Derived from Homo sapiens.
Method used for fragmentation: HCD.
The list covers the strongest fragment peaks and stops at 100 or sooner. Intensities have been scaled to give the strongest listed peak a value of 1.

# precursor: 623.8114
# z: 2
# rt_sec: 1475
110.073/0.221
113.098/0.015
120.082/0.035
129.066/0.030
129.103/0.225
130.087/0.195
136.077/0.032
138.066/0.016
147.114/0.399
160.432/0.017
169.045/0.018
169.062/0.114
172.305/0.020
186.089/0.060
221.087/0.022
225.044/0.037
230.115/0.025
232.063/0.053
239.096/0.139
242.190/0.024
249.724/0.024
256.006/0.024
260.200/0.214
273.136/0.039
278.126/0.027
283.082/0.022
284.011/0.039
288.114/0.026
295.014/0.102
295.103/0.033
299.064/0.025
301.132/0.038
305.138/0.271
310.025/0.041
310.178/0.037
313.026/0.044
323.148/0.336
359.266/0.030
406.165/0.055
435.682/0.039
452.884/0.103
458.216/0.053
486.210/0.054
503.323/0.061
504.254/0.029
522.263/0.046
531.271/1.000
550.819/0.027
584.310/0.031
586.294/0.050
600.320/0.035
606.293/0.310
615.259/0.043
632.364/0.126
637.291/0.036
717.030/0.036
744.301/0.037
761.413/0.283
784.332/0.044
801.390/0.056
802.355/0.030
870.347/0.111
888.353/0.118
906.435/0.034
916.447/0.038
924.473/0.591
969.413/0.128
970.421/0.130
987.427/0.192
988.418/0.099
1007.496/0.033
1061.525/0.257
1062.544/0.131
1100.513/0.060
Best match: GQHYEEGSVIK (0.99)
Modified residues: none
Explained intensity: 74%
Cleavages seen: 8 of 10
Neutral mass: 1245.608 Da
Order not shown by the fragments: G1-Q2, G7-S8
Interpreted peaks:
imm. H: 110.073
y1-H2O: 129.103
y1-NH3: 130.087
imm. Y: 136.077
y1: 147.114
b2-NH3: 169.062
b2: 186.089
y2-H2O: 242.190
y2: 260.200
internal HY-CO: 273.136
internal HY: 301.132
b3-H2O: 305.138
b3: 323.148
y3: 359.266
b8-H2O++: 435.682
a4: 458.216
b4: 486.210
y5: 503.323
y9-H2O++: 522.263
y9++: 531.271
y10-H2O++: 586.294
b5: 615.259
y6: 632.364
b6: 744.301
y7: 761.413
b8-H2O: 870.347
b8: 888.353
y8: 924.473
b9-H2O: 969.413
b9-H2O iso1: 970.421
b9: 987.427
y9: 1061.525
b10: 1100.513